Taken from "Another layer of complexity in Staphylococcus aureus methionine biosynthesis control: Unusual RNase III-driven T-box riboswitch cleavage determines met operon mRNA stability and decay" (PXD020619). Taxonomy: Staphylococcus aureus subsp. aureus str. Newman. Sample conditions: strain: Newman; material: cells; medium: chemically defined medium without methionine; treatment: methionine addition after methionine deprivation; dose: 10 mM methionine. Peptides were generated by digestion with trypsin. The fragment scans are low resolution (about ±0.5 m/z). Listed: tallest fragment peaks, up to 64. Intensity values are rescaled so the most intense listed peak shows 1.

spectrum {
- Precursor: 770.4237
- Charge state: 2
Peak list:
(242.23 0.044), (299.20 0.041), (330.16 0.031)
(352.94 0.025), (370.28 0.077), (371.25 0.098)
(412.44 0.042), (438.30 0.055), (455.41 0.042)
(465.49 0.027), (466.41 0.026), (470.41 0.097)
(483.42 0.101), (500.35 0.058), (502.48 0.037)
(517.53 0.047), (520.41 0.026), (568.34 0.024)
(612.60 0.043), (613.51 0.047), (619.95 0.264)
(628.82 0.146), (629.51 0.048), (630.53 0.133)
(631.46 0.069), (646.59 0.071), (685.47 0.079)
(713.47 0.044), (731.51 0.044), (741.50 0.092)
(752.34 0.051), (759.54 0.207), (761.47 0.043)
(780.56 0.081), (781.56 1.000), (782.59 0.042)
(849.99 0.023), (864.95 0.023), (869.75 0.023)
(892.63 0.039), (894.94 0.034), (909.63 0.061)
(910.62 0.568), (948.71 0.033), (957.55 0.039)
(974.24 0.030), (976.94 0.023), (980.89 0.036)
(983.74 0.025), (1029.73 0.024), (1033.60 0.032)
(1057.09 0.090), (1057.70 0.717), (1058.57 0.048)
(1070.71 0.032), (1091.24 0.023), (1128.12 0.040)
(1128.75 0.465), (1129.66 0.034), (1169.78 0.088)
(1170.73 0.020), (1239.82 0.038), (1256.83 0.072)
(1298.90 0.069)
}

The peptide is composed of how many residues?
14 amino acid residues.

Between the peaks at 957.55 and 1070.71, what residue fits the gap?
Measured gap 113.16 versus residue mass 113.08: a match to leucine or isoleucine (L/I).

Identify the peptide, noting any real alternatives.
- LGIQAFEPTLVEGR(+10), 0.99

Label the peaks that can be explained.
242.23 y2 +GR(+10)
371.25 y3 +E
470.41 y4 +V
781.56 y7 +PTL
910.62 y8 +E
1057.70 y9 +F
1128.75 y10 +A
1256.83 y11 +Q
628.82 y11++
685.47 y12++ +I
412.44 b4
483.42 b5 +A
630.53 b6 +F
759.54 b7 +E
957.55 b9 +PT
1070.71 b10 +L
1169.78 b11 +V
1298.90 b12 +E
892.63 y8-H2O
1239.82 y11-NH3
619.95 y11-H2O++
465.49 b5-H2O
612.60 b6-H2O
613.51 b6-NH3
741.50 b7-H2O
455.41 a5
731.51 a7
631.46 b6 M+1
782.59 y7 M+1
1058.57 y9 M+1
1129.66 y10 M+1
1170.73 b11 M+1

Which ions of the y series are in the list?
y2, y3, y4, y7, y8, y9, y10, y11 and y12.